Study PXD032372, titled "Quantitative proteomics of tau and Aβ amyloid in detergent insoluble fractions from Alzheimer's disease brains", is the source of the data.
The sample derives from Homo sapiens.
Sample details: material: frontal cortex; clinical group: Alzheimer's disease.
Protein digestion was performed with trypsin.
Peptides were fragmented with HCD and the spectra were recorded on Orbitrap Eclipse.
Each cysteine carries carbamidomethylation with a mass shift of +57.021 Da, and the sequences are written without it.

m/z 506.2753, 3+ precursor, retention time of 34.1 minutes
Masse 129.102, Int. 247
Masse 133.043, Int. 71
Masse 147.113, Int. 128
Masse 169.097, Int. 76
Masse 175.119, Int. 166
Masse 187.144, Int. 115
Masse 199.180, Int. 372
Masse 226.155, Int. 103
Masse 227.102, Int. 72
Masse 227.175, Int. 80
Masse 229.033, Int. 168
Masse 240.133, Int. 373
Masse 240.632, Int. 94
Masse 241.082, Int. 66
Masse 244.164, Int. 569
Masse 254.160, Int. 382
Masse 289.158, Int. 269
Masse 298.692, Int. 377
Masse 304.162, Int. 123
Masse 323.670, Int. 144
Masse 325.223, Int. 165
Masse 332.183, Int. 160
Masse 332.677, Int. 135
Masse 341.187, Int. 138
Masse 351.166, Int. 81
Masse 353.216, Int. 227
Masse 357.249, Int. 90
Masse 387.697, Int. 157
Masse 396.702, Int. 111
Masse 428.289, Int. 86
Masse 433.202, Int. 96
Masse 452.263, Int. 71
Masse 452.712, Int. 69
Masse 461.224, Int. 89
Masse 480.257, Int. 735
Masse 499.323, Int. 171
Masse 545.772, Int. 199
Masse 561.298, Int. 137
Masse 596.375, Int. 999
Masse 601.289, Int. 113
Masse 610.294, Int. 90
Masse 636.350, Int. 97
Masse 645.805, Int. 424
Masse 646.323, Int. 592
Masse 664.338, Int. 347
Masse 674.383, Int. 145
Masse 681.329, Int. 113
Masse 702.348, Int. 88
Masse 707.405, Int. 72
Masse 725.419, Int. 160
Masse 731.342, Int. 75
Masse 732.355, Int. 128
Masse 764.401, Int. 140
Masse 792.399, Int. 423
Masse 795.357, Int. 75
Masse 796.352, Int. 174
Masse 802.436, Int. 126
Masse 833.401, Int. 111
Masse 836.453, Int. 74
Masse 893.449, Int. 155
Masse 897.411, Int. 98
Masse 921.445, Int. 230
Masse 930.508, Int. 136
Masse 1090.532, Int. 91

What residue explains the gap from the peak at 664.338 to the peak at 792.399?
Measured gap 128.061 versus residue mass 128.059: a match to glutamine (Q).

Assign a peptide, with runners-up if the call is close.
PRPEPSQEPAALPK (secure, 99%)

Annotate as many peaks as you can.
596.375 (y6), 480.257 (b4), 646.323 (b6-H2O), 244.164 (y2), 792.399 (b7), 254.160 (b2), 298.692 (y6++), 240.133 (internal PAA), 664.338 (b6), 289.158 (b5++), 129.102 (y1-H2O), 921.445 (b8), 353.216 (internal PAAL), 499.323 (y5), 725.419 (y7), 387.697 (b7-H2O++), 893.449 (a8), 323.670 (b6-H2O++), 764.401 (a7), 332.677 (b6++), 147.113 (y1), 396.702 (b7++), 226.155 (y2-H2O), 636.350 (a6), 240.632 (b4++), 357.249 (y3), 461.224 (b8++), 428.289 (y4), 169.097 (internal PA), 836.453 (y8-NH3), 227.102 (internal PE), 707.405 (y7-H2O), 452.263 (a4), 452.712 (b8-NH3++)

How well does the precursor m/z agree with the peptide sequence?
Compared with the calculated m/z (506.2755), the error amounts to -0.3 ppm.